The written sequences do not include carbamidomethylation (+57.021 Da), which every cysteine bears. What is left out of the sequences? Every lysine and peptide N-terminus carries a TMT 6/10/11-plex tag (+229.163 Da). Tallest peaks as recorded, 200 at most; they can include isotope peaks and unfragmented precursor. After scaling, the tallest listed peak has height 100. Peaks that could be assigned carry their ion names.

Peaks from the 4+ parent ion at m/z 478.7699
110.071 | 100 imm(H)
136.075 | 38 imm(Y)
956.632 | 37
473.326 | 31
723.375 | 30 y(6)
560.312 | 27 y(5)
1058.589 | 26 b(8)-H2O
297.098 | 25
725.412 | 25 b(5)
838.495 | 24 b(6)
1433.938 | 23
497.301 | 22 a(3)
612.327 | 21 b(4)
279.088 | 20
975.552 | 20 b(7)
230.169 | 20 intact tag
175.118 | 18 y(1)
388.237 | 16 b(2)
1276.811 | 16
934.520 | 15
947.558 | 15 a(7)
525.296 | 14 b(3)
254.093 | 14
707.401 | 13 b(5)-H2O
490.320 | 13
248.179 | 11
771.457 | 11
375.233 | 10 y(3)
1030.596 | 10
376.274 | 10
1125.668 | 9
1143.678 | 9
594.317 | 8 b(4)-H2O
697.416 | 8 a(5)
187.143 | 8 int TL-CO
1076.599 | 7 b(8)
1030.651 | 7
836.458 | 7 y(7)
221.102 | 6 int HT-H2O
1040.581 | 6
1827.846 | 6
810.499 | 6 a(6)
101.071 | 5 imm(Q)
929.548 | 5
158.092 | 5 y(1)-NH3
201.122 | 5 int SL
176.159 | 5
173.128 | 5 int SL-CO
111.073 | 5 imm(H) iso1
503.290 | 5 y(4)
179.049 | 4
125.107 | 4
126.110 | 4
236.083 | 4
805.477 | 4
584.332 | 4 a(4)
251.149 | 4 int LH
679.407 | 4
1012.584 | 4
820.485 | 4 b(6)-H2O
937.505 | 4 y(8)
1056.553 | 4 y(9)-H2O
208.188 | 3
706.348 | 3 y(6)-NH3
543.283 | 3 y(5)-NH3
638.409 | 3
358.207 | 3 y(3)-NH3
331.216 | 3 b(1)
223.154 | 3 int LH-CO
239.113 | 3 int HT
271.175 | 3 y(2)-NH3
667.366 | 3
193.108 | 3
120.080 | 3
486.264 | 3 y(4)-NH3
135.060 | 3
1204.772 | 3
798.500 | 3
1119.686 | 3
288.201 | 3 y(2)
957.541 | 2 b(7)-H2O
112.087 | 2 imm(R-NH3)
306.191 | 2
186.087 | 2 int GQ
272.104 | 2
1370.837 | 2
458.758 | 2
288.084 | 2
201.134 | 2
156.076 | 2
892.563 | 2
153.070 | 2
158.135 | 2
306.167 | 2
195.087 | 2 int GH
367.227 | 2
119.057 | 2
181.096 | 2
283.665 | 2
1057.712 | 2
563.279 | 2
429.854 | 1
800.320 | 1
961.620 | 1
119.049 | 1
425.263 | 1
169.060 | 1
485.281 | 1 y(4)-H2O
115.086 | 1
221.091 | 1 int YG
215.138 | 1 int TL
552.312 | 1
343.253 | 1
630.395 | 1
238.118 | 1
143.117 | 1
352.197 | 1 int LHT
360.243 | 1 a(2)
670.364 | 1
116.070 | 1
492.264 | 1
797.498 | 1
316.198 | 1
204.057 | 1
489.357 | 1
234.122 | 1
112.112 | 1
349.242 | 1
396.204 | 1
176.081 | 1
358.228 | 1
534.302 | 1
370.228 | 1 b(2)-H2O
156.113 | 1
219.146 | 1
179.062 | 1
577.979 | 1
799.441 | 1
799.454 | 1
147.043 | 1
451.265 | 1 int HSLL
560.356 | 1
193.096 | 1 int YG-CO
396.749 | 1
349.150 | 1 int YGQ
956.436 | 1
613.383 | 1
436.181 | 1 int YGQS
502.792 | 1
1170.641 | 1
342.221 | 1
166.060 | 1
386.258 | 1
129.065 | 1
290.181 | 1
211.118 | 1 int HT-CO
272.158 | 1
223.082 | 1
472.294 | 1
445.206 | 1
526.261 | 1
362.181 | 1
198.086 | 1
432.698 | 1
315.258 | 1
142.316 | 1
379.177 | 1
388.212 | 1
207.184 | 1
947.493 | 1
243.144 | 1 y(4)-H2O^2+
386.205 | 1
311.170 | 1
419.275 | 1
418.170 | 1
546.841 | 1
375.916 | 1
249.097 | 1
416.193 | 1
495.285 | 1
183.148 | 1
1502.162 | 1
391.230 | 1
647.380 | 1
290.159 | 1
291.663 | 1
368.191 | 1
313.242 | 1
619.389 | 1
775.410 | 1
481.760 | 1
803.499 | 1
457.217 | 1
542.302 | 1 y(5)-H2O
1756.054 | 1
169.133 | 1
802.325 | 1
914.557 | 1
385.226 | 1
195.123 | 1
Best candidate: TGHSLLHTLYGQSLR
Confidence: 99%
Modifications: only the fixed ones
Elemental formula: C82[13C]4H139N24[15N]O24
Theoretical neutral mass: 1911.0529 Da
Precursor error: -1.3 ppm
Matched intensity: 57%
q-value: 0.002
Source protein: succinate dehydrogenase (NEMVEDRAFT_v1g113343, A7SCJ3)
Measured neutral mass: 1911.050 Da
Order taken from the database: none

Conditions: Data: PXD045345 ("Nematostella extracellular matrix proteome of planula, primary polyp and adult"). Sample species: Nematostella vectensis. Sample conditions: material: decellularized mesoglea (extracellular matrix). Protein cleavage by trypsin. Instrument of acquisition: Q Exactive.